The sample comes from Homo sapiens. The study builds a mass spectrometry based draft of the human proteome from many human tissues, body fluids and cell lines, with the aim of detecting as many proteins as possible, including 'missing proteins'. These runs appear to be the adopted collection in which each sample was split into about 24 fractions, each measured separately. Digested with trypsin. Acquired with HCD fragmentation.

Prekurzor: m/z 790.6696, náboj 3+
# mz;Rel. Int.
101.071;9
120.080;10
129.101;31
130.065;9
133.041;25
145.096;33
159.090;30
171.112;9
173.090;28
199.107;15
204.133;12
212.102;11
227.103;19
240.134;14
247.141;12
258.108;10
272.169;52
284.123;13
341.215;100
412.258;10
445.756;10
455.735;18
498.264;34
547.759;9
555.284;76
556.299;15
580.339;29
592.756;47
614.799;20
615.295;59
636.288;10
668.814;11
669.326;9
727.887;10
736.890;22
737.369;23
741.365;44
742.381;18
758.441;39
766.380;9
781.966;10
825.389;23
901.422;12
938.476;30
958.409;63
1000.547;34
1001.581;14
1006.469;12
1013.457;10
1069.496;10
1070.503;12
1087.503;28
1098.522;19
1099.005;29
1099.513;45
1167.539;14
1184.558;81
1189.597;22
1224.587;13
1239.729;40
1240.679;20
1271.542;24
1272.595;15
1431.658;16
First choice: ATGQVC[Carbamidomethyl]HALC[Carbamidomethyl]SPEGC[Carbamidomethyl]WGPEPR at M+1 0.50; ATGQ[Deamidated]VC[Carbamidomethyl]HALC[Carbamidomethyl]SPEGC[Carbamidomethyl]WGPEPR 0.40
The extra dalton could be deamidation or an isotope peak.
Protein: Epidermal growth factor receptor (EGFR, P00533) | Neutral mass: 2368.987 Da (M+1 peak)
Fragment ions for the first candidate:
101.071 immonium Q
133.041 immonium C(cam)
145.096 a_2+
159.090 immonium W
173.090 b_2+
212.102 b_3-H2O+
272.169 y_2+
284.123 int. PEG
498.264 y_4+
555.284 y_5+
592.756 y_10++
741.365 y_6+
958.409 y_8+
1271.542 y_11+